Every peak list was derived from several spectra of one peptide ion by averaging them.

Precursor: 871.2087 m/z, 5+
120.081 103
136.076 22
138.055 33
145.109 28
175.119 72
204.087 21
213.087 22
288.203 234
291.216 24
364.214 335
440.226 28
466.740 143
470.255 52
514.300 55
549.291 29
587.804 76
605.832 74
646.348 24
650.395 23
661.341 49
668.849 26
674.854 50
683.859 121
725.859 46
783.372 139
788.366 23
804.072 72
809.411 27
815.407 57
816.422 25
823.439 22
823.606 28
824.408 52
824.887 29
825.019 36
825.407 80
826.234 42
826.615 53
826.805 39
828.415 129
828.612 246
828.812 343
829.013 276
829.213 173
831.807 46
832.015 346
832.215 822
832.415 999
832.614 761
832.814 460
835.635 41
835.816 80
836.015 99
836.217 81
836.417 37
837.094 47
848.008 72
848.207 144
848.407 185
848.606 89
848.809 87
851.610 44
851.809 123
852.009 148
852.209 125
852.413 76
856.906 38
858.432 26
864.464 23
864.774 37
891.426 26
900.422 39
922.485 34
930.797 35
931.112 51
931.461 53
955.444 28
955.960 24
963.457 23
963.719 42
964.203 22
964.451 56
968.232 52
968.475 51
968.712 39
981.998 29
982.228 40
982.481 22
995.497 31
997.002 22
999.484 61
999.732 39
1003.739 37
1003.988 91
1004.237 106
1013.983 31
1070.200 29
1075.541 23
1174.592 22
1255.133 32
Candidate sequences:
* [+144.1021]-SGFARPGDLEFEDFSQVINRVPS[+79.9663]DSS[+79.9663]LGTPDGRPELR (50%)
* [+144.1021]-SGFARPGDLEFEDFSQVINRVPS[+79.9663]DS[+79.9663]SLGTPDGRPELR (30%)
* [+144.1021]-SGFARPGDLEFEDFSQVINRVPS[+79.9663]DSSLGT[+79.9663]PDGRPELR (5%)
* [+144.1021]-SGFARPGDLEFEDFSQVINRVPSDS[+79.9663]S[+79.9663]LGTPDGRPELR (5%)
Same sequence; the site is what is uncertain.
Protein: Cdc42-interacting protein 4 (Trip10, Q8CJ53); Residues: 274-310; Organism: Mus musculus
Fragment assignments (top candidate):
| m/z | ion |
|---|---|
| 175.119 | y1 |
| 288.203 | y2 |
| 514.300 | y4 |
| 364.214 | y6++ |
| 470.255 | y8++ |
| 549.291 | y10++ |
| 605.832 | y11++ |
| 466.740 | b8++ |
| 1174.592 | b10 |
| 587.804 | b10++ |
| 661.341 | b11++ |
| 725.859 | b12++ |
| 783.372 | b13++ |
| 856.906 | b14++ |
| 900.422 | b15++ |
| 964.451 | b16++ |
| 1013.983 | b17++ |
| 804.072 | b20+++ |
| 1255.133 | b21++ |
| 837.094 | b21+++ |
| 963.457 | b24+++ |
| 683.859 | y13-H3PO4++ |
| 646.348 | b5-NH3 |
| 891.426 | b15-H2O++ |
| 955.444 | b16-H2O++ |
| 851.610 | parent-H3PO4^5 |
| 440.226 | internal GRPE |
| 120.081 | Imm-F |
| 145.109 | tag ion |
| 851.809 | parent-H3PO4^5 iso1 |
| 852.009 | parent-H3PO4^5 iso2 |
| 852.209 | parent-H3PO4^5 iso3 |
| 955.960 | b16-H2O++ iso1 |

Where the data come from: Species sampled: Mus musculus. How were the ions fragmented? By HCD.